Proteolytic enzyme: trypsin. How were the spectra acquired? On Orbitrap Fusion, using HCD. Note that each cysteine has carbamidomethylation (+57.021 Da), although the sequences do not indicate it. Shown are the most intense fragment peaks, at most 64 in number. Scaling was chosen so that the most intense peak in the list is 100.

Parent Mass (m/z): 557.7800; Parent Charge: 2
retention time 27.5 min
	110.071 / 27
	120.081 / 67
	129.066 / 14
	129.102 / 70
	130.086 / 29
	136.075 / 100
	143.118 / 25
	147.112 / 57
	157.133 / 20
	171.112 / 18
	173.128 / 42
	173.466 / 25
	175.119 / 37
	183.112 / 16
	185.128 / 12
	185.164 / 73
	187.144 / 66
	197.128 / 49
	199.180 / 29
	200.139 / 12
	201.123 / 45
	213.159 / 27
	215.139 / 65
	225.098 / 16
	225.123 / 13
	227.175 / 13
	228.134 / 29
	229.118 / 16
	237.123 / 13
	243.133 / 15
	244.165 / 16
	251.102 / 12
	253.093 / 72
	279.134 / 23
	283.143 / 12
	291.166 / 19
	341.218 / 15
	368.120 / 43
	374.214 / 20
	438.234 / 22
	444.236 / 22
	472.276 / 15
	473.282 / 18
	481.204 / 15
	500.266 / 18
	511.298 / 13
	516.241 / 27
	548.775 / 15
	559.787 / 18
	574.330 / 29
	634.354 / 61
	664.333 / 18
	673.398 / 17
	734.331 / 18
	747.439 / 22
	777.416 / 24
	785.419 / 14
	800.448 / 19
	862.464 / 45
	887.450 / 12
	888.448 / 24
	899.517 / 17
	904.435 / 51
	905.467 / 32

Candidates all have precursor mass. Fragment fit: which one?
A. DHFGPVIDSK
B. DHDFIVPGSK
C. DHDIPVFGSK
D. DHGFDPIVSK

It is C, DHDIPVFGSK. Totals of matched b and y ions: 4 for A, 7 for B, 10 for C and 4 for D.

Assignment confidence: high, 99%
Fragment matches: 147.112 y1; 291.166 y3; 438.234 y4; 634.354 y6; 747.439 y7; 862.464 y8; 500.266 y9(2+); 253.093 b2; 368.120 b3; 481.204 b4; 129.102 y1-H2O; 130.086 y1-NH3; 225.098 a2; 548.775 precursor-H2O(2+); 110.071 immonium H; 120.081 immonium F